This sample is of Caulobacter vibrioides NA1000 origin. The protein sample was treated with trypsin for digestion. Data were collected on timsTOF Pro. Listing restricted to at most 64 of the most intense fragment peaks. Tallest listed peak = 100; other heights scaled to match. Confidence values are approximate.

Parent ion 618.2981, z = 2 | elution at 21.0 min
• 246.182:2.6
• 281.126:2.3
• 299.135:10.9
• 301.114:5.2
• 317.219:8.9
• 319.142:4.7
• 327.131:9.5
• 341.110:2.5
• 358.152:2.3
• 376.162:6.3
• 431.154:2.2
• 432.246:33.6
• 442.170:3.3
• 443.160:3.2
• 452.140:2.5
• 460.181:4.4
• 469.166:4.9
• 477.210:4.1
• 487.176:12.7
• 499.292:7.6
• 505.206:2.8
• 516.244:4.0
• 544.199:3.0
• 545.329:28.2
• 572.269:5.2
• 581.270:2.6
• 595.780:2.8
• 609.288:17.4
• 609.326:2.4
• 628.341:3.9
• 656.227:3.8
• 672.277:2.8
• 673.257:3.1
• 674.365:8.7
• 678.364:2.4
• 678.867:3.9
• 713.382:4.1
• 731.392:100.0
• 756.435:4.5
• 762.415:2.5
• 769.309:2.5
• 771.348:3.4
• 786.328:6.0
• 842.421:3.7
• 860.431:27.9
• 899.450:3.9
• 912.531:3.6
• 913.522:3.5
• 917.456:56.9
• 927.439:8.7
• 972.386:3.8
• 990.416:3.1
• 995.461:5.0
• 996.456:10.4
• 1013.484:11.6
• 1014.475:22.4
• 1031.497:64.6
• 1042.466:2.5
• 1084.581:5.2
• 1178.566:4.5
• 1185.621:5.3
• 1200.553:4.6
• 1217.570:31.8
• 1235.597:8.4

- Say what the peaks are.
  y2 +VK (246.182), y3 +A (317.219), y4 +N[+0.9840] (432.246), y5 +I (545.329), y6 +E (674.365), y7 +G (731.392), y8 +E (860.431), y9 +G (917.456), y10 +N (1031.497), y10++ (516.244), y11 +F (1178.566), b3 +GFN (319.142), b4 +G (376.162), b5 +E (505.206), b10 (990.416), y7-H2O (713.382), y8-H2O (842.421), y9-H2O (899.450), y10-H2O (1013.484), y10-NH3 (1014.475), y11-NH3++ (581.270), b4-H2O (358.152), b7-H2O (673.257), b8-H2O (786.328), a5 (477.210), precursor-H2O++ (609.288), precursor (1235.597), int. NGE (301.114)

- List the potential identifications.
  GFNGEGEIN[+0.9840]AVK
Match probability: 0.99

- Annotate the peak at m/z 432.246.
  The peak at m/z 432.246 belongs to y4, i.e. the last 4 residues (NAVK), charge 1+.

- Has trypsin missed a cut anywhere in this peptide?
  No site was missed.

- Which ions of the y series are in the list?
  y2, y3, y4, y5, y6, y7, y8, y9, y10 and y11.

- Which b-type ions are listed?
  b3, b4, b5 and b10.